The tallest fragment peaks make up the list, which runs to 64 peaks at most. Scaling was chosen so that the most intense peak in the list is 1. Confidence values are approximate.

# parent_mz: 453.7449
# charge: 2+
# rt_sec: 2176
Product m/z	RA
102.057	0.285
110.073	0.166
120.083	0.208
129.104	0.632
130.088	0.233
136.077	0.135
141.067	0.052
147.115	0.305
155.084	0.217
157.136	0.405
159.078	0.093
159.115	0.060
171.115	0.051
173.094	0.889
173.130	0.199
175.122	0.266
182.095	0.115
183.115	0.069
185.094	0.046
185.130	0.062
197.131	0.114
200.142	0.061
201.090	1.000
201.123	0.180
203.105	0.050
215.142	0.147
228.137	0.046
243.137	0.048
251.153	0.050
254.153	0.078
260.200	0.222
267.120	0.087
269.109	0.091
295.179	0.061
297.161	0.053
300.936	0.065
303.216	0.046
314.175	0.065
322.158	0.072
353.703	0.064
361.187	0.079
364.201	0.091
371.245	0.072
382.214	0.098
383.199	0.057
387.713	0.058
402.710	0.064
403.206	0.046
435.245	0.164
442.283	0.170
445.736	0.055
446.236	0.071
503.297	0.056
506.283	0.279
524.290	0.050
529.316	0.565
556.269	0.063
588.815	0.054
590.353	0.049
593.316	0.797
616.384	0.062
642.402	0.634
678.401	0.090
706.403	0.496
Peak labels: 175.122 (y(1)), 322.158 (y(2)), 435.245 (y(3)), 506.283 (y(4)), 593.316 (y(5)), 297.161 (y(5)++), 706.403 (y(6)), 353.703 (y(6)++), 201.090 (b(2)), 314.175 (b(3)), 371.245 (y(3)-CH4SO), 442.283 (y(4)-CH4SO), 529.316 (y(5)-CH4SO), 642.402 (y(6)-CH4SO), 383.199 (b(4)-H2O), 173.094 (a(2)), 102.057 (immonium E)
Peptide call: AELSALM[Oxidation]R
Confidence in the match: firm
Next best: none found
Chemical formula: C37H67N11O13S; Explained intensity: 52%; Bond coverage: 6 of 7; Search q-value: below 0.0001

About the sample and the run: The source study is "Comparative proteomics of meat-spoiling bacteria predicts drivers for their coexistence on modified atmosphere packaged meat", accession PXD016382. The sample: material: bacterial cells; medium: meat simulation medium; time: exponential growth phase. Digestion protease: trypsin. Instrument: Q Exactive HF-X; fragmentation: HCD.